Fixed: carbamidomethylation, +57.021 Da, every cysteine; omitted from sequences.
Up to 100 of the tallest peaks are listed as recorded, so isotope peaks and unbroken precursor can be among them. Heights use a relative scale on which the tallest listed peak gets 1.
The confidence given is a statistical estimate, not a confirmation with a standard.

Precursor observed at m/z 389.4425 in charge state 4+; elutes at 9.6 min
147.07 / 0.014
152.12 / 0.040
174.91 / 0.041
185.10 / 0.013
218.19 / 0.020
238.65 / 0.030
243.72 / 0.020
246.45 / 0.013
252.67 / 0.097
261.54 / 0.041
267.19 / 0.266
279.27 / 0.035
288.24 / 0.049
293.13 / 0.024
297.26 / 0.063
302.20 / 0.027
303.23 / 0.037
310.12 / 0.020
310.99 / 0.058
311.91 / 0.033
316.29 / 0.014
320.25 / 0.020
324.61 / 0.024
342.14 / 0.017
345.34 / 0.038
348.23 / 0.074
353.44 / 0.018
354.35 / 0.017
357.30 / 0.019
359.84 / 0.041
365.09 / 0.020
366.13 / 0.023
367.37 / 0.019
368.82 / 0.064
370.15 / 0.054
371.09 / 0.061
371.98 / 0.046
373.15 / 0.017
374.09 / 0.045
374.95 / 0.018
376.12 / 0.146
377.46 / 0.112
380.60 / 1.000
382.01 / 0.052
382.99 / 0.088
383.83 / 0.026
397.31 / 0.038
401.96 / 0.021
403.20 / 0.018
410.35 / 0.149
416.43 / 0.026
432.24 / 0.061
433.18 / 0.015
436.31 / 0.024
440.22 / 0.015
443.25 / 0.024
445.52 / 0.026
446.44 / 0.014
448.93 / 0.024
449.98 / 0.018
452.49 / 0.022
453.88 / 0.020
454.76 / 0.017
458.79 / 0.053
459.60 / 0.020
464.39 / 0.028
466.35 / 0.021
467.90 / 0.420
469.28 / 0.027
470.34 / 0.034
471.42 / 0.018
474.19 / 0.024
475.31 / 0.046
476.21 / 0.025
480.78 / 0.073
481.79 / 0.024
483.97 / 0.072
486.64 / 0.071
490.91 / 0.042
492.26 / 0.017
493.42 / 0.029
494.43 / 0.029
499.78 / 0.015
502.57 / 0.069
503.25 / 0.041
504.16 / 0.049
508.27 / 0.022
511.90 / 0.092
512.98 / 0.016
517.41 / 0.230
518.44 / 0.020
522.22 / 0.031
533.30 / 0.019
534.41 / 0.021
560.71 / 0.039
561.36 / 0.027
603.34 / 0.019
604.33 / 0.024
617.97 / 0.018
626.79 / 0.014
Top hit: SMESSVLLSMSIDR
Assignment confidence: 0.98
Modified residues: none | Monoisotopic mass: 1553.7429 Da | Mass error: -1.3 ppm | Share of listed intensity explained: 13% | Bonds covered: 1 of 13 | Measured neutral mass: 1553.741 Da | Peptide ends: one end was not made by the enzyme
Matched peaks: 467.90 (y8++ or b9++); 517.41 (y9++); 522.22 (b5+)

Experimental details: Recorded for this sample: run type: standard; material: synthetic tryptic peptide pool. Run on Orbitrap Fusion ETD, fragmented with CID. Fragments were measured at unit resolution, so match them within 0.5 m/z. Source: synthetic peptides.